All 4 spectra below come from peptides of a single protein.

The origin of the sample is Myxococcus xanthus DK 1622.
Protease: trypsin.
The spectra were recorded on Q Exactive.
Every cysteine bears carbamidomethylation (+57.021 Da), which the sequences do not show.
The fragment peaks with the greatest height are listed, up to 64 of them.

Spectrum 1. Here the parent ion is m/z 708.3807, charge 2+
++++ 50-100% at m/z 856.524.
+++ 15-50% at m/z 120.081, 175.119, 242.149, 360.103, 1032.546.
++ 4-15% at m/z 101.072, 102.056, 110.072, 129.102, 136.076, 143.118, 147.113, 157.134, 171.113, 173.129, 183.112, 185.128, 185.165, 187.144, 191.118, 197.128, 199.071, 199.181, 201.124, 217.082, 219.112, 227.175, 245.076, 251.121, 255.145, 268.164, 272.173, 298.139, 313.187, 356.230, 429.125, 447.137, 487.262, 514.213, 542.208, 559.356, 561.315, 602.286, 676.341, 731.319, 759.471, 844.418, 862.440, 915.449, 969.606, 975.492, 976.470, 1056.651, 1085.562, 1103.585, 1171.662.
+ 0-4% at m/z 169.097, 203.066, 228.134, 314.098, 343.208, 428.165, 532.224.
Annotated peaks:
ion	m/z
a2	101.072
F immonium	120.081
y1	175.119
b3	242.149
y2-NH3	255.145
y2	272.173
b4	313.187
y3	343.208
y5	561.315
y6	676.341
y8	862.440
y10	1032.546
y11	1103.585
Peptide call: AGLAAGLSVDAFAPR
ID confidence: strong, 90%
Competing matches: none

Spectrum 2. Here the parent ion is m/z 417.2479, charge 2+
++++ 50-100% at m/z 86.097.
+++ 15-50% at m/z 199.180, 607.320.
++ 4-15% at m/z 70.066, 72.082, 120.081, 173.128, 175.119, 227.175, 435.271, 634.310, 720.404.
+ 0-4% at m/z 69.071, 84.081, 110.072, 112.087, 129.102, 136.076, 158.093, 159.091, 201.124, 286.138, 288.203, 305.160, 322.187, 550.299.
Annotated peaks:
ion	m/z
L/I immonium	86.097
R-NH3 immonium	112.087
F immonium	120.081
y1-NH3	158.093
y1	175.119
a2	199.180
b2	227.175
int IGD	286.138
y2-NH3	305.160
y2	322.187
y3	435.271
y4	550.299
y5	607.320
y6	720.404
Peptide call: IIGDIFR
ID confidence: very strong, 99%
Competing matches: none

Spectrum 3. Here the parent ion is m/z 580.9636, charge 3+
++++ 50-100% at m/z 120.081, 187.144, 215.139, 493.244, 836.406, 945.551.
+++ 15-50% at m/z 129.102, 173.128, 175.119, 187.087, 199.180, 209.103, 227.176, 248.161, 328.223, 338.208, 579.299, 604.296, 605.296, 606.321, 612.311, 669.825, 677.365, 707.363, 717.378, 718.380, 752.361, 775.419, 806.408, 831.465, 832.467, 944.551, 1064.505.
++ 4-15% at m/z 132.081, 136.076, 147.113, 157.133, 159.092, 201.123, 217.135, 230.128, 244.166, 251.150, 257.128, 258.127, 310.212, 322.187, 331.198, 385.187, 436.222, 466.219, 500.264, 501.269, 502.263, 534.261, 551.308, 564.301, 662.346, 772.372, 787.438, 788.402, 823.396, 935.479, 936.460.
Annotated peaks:
ion	m/z
y1-H2O	129.102
y1	147.113
W immonium	159.092
a2	230.128
y2	248.161
b2	258.127
int AHI	322.187
y4	436.222
b4	466.219
y5	493.244
a5	551.308
b5	579.299
y7	677.365
b6	707.363
y8-H2O	788.402
y8	806.408
b7	836.406
b8	935.479
Peptide call: AWAHIQEVEALGGMTK
ID confidence: very strong, 99%
Competing matches: none

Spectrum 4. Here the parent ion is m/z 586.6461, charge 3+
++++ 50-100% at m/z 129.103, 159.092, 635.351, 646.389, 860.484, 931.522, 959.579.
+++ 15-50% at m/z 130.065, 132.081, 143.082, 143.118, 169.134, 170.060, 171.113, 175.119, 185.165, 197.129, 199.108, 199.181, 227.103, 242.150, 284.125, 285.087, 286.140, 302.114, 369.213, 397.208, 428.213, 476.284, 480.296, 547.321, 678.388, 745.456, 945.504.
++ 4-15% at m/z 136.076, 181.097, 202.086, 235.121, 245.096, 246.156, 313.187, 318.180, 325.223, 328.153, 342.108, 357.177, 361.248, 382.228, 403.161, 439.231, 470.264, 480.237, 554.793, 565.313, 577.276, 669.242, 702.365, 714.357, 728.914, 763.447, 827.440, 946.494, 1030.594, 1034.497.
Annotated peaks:
ion	m/z
Y immonium	136.076
W immonium	159.092
y1	175.119
int PEG	284.125
b2	302.114
y5(2+)	318.180
int PVK	325.223
int TPE	328.153
y6(2+)	382.228
int PEGI	397.208
b3	403.161
y3	439.231
y5	635.351
y12(2+)	678.388
y13(2+)	728.914
y6	763.447
Peptide call: WDTPEGIPVKPVYTR
ID confidence: very strong, 99%
Competing matches: none

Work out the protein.
methylmalonyl-CoA mutase (mutB, Q1DA39).

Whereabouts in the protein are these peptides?
WDTPEGIPVKPVYTR (42-56), IIGDIFR (224-230), AGLAAGLSVDAFAPR (273-287), AWAHIQEVEALGGMTK (424-439).

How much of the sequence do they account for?
Residues covered: 53; residues in the protein: 730; coverage: 7%.